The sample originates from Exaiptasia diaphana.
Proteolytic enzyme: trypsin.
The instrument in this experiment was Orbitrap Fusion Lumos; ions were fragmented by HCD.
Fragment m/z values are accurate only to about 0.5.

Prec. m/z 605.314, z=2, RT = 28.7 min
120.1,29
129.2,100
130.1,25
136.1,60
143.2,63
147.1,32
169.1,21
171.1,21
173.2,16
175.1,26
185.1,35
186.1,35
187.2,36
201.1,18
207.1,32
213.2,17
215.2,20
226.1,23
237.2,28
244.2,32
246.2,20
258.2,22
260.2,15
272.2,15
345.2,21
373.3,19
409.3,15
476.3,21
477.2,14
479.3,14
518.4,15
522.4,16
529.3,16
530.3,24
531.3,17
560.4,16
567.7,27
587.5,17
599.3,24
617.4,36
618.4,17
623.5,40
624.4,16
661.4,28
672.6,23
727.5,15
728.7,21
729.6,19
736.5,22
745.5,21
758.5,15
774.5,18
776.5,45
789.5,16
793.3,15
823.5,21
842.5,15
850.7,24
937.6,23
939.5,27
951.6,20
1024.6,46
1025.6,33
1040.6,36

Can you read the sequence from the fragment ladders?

The precursor, m/z 605.314 with charge state 2+, has neutral mass 1208.613 Da.

In the y series, reading runs from the C-terminus and begins at water plus a proton (19.018):
y1 175.1: +156.1 = R
y2 246.2: +71.1 = A
y3 409.3: +163.1 = Y
y4 522.4: +113.1 = L/I
y5 623.5: +101.1 = T
y6 736.5: +113.0 = L/I
y7 823.5: +87.0 = S
y8 937.6: +114.1 = N
y9 1024.6: +87.0 = S
Difference between MH+ and the last y ion: 185.0 = possibly A + N, or G + K/Q

b series | from N-terminus | start H+ (1.007):
b2 186.1: +185.1 = possibly A + N, or G + K/Q
b? 587.5: +401.4 = a gap (residues unknown)

Combined: [185.1]SNSLTLYAR. These steps give only the mass of each gap. I and L are not distinguished.

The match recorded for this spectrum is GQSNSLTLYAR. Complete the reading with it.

185.1 Da is GQ, whose residues add up to 185.080.
Calculated mass 1208.615 Da; observed 1208.613 Da.

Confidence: confident
Interpreted peaks: imm(Y) (136.1), y9 (1024.6), y5 (623.5), b2 (186.1), y9+i (1025.6), y1 (175.1), y8 (937.6), y6 (736.5), y7 (823.5), b2-17 (169.1), y2 (246.2), b6 (587.5), y4 (522.4), y5+i (624.4), y3 (409.3)